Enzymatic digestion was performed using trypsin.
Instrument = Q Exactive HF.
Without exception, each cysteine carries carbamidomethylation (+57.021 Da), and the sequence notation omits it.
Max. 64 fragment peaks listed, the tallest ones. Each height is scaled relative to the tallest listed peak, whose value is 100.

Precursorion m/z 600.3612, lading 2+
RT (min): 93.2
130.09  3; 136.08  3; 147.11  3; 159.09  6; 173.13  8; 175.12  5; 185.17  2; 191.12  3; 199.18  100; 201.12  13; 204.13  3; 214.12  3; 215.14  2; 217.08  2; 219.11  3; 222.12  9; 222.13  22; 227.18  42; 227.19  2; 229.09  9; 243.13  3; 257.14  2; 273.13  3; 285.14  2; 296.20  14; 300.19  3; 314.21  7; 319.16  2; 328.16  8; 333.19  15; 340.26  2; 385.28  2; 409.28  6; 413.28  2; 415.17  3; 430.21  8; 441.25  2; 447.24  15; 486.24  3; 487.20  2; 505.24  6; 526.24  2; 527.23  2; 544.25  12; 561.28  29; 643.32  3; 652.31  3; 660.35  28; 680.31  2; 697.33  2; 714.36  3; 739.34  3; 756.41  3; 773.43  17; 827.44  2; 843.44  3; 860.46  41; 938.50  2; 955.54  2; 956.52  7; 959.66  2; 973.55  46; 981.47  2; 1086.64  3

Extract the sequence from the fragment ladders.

Precursor record: m/z 600.3612 | charge 2+ | neutral mass 1198.708 Da.

From the C-terminus, the y series, with water plus one proton (19.018) as its origin:
y1 147.11: +128.09 = K
y2 333.19: +186.08 = W
y3 447.24: +114.05 = N
y4 561.28: +114.04 = N
y5 660.35: +99.07 = V
y6 773.43: +113.08 = L/I
y7 860.46: +87.03 = S
y8 973.55: +113.09 = L/I
y9 1086.64: +113.09 = L/I
Last y ion to MH+: 113.08 = L/I

The b-ion series, read from the N-terminus, with a start of 1.007 (one proton):
b2 227.18: +226.17 = a gap consistent with L/I + L/I
b3 340.26: +113.08 = L/I

Assigned peptide LILSLVNNWK, theoretical mass 1198.707 Da. These steps cannot tell L from I.

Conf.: 99%
Matched peaks:
147.11 → y1
333.19 → y2
447.24 → y3
561.28 → y4
660.35 → y5
773.43 → y6
860.46 → y7
973.55 → y8
1086.64 → y9
227.18 → b2
340.26 → b3
130.09 → y1-NH3
430.21 → y3-NH3
544.25 → y4-NH3
643.32 → y5-NH3
756.41 → y6-NH3
843.44 → y7-NH3
955.54 → y8-H2O
956.52 → y8-NH3
409.28 → b4-H2O
199.18 → a2
173.13 → internal LS-CO
201.12 → internal LS
214.12 → internal VN
229.09 → internal NN
296.20 → internal ILS-H2O
300.19 → internal SLV
314.21 → internal ILS
328.16 → internal VNN
413.28 → internal LSLV
415.17 → internal NNW
441.25 → internal LVNN
159.09 → W immonium